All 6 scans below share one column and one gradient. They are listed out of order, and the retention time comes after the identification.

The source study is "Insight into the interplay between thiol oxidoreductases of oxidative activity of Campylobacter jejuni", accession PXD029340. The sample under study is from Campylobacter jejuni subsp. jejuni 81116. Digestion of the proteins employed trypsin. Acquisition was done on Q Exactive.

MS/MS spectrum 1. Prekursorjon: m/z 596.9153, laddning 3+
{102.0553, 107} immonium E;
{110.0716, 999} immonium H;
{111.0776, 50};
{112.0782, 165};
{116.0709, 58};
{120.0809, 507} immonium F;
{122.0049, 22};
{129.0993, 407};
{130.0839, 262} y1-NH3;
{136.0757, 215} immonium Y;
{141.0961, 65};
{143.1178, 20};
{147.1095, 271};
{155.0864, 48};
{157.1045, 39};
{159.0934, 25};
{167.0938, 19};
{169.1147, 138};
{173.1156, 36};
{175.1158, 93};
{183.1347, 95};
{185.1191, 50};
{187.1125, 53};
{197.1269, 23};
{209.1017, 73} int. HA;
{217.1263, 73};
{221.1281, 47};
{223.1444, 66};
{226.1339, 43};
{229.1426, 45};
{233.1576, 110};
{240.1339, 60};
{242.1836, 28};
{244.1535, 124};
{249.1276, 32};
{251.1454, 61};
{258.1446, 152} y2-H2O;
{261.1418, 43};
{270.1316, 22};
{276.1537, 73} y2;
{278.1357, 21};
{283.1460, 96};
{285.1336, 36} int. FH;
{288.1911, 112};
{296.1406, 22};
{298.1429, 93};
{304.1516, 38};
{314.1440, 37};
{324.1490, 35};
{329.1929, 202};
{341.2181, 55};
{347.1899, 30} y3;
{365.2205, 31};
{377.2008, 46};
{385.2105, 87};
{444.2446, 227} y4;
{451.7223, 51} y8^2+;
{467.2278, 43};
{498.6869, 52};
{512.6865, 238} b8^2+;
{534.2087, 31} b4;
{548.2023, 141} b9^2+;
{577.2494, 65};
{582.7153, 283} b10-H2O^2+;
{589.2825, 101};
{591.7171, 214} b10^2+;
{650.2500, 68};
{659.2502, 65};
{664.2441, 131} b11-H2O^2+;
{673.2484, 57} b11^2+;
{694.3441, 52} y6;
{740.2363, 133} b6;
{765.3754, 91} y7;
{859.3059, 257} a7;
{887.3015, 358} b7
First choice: RLDC[+45.9877]C[+45.9877]GFHASYPAEK [firm]
Elution time: 94.6 minutes

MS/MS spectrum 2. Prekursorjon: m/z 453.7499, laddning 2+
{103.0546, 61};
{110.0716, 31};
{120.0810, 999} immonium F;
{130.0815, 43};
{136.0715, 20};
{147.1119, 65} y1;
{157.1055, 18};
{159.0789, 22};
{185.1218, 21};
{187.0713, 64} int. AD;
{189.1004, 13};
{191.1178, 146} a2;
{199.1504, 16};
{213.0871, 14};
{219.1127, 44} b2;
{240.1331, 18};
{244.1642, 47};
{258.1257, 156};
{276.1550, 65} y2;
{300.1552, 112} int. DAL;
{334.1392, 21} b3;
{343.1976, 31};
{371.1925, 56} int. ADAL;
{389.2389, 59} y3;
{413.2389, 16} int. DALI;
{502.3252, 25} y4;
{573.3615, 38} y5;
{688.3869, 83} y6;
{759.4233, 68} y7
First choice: FADALIEK [firm]
Elution time: 64.0 minutes

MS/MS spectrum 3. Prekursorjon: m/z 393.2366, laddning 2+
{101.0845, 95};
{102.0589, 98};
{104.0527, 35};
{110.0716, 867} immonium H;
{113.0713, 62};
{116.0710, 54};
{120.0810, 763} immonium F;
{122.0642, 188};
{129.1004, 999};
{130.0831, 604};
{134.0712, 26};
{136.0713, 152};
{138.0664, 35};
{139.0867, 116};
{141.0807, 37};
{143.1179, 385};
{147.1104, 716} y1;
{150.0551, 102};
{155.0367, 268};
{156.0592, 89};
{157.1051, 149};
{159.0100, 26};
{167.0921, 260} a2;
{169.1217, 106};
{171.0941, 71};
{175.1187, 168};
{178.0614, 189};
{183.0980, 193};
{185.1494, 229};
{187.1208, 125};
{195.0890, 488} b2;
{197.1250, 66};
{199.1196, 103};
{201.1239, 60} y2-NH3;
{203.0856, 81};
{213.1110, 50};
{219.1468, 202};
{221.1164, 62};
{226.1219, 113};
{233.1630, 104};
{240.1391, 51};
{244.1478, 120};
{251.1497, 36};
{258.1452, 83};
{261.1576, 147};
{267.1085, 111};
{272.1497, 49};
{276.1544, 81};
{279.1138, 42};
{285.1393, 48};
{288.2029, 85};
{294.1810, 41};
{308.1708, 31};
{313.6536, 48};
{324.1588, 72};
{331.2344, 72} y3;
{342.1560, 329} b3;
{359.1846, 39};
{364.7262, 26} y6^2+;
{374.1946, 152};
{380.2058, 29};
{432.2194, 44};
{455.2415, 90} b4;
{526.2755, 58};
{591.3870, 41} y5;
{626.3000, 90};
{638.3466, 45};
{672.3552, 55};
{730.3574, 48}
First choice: GHFLLAK [good]
Elution time: 40.5 minutes

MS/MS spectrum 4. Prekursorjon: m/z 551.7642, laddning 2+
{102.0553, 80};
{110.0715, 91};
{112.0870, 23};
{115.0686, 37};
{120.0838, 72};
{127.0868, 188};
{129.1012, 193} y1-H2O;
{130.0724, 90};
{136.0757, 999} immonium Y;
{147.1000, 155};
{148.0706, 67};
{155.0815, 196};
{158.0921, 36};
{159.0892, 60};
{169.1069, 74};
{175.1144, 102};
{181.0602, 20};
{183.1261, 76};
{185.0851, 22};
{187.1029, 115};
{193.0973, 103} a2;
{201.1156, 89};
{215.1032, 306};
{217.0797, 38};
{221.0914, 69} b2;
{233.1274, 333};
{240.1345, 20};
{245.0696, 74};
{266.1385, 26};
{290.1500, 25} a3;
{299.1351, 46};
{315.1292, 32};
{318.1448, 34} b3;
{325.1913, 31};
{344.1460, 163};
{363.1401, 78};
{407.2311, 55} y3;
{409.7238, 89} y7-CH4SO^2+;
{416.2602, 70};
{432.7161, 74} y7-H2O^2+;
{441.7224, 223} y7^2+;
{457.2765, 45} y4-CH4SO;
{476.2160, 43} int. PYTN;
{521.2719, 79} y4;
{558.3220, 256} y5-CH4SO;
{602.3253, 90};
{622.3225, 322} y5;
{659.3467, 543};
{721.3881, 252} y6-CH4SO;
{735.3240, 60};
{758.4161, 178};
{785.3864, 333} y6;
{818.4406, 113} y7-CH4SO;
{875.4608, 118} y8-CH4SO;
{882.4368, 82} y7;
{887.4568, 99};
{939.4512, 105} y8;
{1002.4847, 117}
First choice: YGPYTNM[+15.9949]IK [firm]
Further peaks fit a co-eluting peptide: VDEVGGEALGR (2+, m/z 551.28): b2 215.1032, b3 344.1460, y4 416.2602, y6 602.3253, y7 659.3467, y8 758.4161, y9 887.4568, y10 1002.4847
Elution time: 48.1 minutes

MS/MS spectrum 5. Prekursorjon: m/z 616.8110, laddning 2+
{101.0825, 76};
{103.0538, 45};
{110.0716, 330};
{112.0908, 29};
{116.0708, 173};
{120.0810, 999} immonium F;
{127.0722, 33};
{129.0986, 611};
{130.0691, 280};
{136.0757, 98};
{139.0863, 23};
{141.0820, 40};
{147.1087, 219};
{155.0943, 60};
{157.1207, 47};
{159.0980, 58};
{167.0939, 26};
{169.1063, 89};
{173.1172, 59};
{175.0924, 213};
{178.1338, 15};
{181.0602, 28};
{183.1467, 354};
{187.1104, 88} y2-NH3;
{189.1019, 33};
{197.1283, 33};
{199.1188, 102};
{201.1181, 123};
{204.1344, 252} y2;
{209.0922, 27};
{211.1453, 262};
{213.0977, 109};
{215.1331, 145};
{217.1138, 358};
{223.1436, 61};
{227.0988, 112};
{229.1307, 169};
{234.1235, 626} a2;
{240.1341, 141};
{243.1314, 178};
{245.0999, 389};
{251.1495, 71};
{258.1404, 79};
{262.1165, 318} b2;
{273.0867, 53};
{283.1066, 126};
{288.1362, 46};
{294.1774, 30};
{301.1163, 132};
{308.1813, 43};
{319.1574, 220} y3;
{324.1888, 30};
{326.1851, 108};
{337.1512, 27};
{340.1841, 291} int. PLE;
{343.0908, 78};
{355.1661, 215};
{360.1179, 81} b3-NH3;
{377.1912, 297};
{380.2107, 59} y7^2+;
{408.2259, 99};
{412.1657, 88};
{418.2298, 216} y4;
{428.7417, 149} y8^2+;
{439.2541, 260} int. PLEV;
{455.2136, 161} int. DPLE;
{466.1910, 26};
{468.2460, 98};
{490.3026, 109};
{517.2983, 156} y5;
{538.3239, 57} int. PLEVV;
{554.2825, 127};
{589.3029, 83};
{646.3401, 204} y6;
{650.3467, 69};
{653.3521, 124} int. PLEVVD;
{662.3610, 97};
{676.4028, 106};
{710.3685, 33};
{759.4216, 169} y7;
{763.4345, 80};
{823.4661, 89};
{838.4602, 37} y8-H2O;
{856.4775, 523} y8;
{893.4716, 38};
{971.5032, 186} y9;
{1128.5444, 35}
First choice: NFDPLEVVDGK [firm]
Elution time: 115.3 minutes

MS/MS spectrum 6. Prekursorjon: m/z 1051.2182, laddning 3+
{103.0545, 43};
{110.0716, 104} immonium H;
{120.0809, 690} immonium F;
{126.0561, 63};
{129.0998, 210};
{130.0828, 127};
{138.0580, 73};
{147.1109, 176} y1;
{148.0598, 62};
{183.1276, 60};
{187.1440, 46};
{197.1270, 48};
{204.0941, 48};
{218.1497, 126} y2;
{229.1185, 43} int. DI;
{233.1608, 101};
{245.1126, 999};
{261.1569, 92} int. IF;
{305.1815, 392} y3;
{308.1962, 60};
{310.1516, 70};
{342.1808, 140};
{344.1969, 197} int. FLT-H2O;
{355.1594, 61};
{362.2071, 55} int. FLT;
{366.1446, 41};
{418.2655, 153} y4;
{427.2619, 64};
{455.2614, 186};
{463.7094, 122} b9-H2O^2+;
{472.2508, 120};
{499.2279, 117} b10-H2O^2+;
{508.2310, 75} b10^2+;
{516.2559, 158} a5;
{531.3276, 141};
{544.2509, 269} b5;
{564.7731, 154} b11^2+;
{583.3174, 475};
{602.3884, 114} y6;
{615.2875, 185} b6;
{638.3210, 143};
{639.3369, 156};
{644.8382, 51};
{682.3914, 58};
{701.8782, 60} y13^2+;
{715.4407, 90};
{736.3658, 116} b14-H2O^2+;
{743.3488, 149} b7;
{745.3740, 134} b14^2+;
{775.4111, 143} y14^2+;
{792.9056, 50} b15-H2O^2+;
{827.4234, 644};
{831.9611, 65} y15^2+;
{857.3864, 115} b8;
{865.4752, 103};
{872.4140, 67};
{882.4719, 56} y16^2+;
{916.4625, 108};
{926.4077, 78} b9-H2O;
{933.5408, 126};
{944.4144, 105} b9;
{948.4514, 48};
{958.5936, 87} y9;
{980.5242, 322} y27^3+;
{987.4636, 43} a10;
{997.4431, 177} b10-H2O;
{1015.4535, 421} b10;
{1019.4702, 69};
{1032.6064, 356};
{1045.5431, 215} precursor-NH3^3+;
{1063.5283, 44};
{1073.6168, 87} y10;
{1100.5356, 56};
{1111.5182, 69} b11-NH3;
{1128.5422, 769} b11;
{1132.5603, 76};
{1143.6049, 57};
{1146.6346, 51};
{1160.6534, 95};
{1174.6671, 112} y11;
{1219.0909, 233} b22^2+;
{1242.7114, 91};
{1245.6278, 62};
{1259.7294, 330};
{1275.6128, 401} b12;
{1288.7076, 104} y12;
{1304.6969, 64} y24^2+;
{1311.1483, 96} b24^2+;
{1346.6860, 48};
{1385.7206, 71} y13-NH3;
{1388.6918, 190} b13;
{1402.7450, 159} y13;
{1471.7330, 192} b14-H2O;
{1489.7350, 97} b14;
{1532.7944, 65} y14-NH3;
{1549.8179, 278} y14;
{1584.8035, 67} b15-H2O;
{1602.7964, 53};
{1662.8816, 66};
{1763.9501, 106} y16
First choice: [-17.0265]-QTPPHAQNSAIFLTIFNNTDKDIALISAK [firm]
Elution time: 169.0 minutes